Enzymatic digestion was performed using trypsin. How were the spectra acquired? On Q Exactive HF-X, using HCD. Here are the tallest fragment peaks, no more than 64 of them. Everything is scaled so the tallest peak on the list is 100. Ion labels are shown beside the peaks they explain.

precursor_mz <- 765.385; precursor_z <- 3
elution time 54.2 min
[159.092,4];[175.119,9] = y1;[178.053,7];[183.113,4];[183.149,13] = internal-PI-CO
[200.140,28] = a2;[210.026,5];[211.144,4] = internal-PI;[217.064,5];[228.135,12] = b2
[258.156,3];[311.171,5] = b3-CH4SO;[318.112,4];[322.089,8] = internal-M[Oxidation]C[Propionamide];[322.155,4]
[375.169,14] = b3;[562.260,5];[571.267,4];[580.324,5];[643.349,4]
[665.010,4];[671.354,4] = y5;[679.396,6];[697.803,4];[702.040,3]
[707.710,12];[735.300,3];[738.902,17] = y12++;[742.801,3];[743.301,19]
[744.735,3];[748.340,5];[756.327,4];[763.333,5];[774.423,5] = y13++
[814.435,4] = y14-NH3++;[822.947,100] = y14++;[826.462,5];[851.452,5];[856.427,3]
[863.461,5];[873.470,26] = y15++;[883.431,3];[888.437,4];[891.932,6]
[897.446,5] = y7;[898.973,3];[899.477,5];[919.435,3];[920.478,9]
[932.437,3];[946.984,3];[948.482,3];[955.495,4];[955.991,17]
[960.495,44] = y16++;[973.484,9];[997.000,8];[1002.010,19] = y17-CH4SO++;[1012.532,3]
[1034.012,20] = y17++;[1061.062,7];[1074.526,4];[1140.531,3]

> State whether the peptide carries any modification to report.
Yes, specifically oxidation on M3 and propionamide on C4.

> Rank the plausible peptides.
NIM[Oxidation]C[Propionamide]TPAPIVNRPEYVYAR - 90%

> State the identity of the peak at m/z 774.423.
The signal at m/z 774.423 corresponds to y13++, namely the last 13 residues (APIVNRPEYVYAR), charge 2+.

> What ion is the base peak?
m/z 822.947, ion y14++, the last 14 residues (PAPIVNRPEYVYAR), charge 2+.

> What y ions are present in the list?
y1, y5, y7, y12, y13, y14, y15, y16 and y17.

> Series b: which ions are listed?
b2 and b3.